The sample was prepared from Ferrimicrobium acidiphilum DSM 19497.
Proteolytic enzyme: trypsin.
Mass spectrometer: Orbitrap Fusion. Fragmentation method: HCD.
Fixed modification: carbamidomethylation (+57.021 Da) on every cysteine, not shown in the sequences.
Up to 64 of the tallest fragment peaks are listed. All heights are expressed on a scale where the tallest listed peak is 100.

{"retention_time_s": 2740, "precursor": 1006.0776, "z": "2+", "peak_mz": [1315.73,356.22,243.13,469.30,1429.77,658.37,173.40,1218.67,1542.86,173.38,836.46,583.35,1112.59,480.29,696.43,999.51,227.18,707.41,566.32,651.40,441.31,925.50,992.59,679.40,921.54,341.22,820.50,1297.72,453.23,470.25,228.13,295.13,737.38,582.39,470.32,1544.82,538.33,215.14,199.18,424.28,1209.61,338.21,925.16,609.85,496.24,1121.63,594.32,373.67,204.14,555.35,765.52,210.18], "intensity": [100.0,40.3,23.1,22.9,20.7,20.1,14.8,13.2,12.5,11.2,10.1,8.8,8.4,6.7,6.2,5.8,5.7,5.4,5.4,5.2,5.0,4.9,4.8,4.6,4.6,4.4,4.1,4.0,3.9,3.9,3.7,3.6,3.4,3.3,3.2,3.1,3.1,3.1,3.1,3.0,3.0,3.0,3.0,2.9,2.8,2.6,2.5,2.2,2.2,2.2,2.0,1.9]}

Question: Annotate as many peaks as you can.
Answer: 1315.73 (y13), 356.22 (b3), 243.13 (b2), 469.30 (b4), 1429.77 (y14), 658.37 (y13²⁺), 1218.67 (y12), 1542.86 (y15), 480.29 (y4), 696.43 (b6), 227.18 (internal LI), 707.41 (y7), 441.31 (a4), 992.59 (y10), 679.40 (b6-NH3), 921.54 (y9), 341.22 (internal ILN), 820.50 (y8), 1297.72 (y13-H2O), 228.13 (internal LN), 582.39 (b5), 215.14 (a2), 199.18 (internal LI-CO), 338.21 (b3-H2O), 609.85 (y12²⁺), 1121.63 (y11), 204.14 (y2)

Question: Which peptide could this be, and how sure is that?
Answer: IELILNPPEATLGAVYLGK (99%)